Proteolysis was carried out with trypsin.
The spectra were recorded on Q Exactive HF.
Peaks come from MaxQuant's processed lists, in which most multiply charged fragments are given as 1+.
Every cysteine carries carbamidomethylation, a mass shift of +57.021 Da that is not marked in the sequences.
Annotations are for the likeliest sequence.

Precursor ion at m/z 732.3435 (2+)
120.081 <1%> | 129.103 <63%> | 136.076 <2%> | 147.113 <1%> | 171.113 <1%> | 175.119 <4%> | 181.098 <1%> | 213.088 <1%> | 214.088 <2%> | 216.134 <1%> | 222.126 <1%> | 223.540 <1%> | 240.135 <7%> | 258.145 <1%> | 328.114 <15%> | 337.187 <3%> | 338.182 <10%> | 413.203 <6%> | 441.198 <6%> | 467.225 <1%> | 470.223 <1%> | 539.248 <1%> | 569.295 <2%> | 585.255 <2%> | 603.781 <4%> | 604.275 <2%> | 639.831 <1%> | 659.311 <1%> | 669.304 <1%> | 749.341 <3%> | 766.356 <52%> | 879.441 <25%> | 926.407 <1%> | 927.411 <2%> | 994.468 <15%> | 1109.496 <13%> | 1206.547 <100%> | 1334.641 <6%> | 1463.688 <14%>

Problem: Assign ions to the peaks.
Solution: imm(Y) = 136.08, y1 = 175.12, int(PD) = 213.09, b2-18 = 240.14, b2 = 258.15, int(PDD) = 328.11, b3-18 = 337.19, y2 = 338.18, int(PDDL) = 441.20, y3 = 467.23, b4 = 470.22, b5 = 585.26, y10^2+ = 603.78, y11-17^2+ = 659.31, y5 = 669.30, y6 = 766.36, y7 = 879.44, y8 = 994.47, y9 = 1109.50, y10 = 1206.55, y11 = 1334.64, p = 1463.69

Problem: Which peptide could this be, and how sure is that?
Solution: (ac)-SKPDDLPAMEYR (99%)

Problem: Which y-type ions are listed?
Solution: y1, y2, y3, y5, y6, y7, y8, y9, y10 and y11.

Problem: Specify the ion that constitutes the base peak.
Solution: Assignment for m/z 1206.547: y10, i.e. the last 10 residues (PDDLPAMEYR), charge 1+.

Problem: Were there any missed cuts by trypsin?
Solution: Count: 0.